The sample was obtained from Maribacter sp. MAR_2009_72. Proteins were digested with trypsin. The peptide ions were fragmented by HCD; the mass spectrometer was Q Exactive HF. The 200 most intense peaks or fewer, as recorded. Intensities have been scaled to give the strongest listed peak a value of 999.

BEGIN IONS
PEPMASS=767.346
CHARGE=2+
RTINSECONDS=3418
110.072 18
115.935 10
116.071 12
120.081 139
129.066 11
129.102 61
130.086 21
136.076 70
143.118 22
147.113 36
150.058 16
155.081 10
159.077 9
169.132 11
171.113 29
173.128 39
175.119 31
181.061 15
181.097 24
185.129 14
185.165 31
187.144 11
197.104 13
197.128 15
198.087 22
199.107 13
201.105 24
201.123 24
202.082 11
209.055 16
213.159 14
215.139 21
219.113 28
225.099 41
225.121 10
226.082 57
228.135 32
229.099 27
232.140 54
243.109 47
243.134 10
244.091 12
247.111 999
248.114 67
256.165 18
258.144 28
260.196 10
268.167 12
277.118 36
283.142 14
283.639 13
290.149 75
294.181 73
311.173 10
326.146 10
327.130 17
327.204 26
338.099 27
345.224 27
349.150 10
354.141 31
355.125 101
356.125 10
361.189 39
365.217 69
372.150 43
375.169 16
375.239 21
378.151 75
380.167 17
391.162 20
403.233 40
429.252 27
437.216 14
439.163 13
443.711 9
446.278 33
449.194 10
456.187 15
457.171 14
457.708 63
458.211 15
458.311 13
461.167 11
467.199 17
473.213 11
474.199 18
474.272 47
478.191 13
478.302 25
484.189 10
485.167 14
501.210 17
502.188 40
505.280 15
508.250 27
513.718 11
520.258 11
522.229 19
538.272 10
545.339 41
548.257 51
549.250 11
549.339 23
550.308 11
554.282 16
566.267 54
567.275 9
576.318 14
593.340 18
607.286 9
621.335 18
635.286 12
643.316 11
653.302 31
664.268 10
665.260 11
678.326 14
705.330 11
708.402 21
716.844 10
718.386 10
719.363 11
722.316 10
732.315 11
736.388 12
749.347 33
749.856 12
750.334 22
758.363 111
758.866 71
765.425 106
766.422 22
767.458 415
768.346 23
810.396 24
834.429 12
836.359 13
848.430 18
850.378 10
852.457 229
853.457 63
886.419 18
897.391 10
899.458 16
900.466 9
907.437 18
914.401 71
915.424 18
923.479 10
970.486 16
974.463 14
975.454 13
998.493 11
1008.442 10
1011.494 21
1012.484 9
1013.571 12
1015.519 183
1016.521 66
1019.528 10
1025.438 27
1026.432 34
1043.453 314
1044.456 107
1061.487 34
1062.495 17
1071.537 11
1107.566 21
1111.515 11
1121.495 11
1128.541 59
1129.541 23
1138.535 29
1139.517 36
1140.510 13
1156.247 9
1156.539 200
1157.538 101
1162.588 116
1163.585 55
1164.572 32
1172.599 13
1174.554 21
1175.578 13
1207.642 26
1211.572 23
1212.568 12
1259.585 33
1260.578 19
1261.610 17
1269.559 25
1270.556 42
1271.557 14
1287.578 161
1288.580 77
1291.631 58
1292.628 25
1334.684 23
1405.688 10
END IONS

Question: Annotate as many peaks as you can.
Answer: 110.072 Imm-H, 120.081 Imm-F, 129.066 internal-GA, 150.058 y1, 202.082 internal-NS, 215.139 internal-EI-CO, 225.121 internal-EI-H2O, 229.099 y2-H2O, 243.109 internal-GAN, 243.134 internal-EI, 247.111 y2, 248.114 y2 iso1, 277.118 internal-FE, 349.150 internal-SNF, 375.169 b8-H2O++, 378.151 y3, 380.167 b4, 391.162 internal-NFE, 449.194 b5-H2O, 457.708 b9++, 458.211 b9++ iso1, 467.199 b5, 478.191 internal-SNFE, 513.718 b10-NH3++, 522.229 b10++, 538.272 a6, 548.257 b6-H2O, 566.267 b6, 567.275 b6 iso1, 635.286 b7-H2O, 653.302 b7, 897.391 b9-NH3, 1025.438 b10-H2O, 1026.432 b10-NH3, 1043.453 b10, 1044.456 b10 iso1, 1128.541 a11, 1129.541 a11 iso1, 1138.535 b11-H2O, 1139.517 b11-NH3, 1156.539 b11, 1157.538 b11 iso1, 1259.585 a12, 1260.578 a12 iso1, 1269.559 b12-H2O, 1270.556 b12-NH3, 1271.557 b12-NH3 iso1, 1287.578 b12, 1288.580 b12 iso1

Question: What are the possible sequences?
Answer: HGANSVSNFEIMPM [99%]

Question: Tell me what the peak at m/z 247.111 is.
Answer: m/z 247.111 is due to y2, that is, the last 2 residues (PM), charge 1+.

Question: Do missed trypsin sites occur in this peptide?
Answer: Zero missed sites.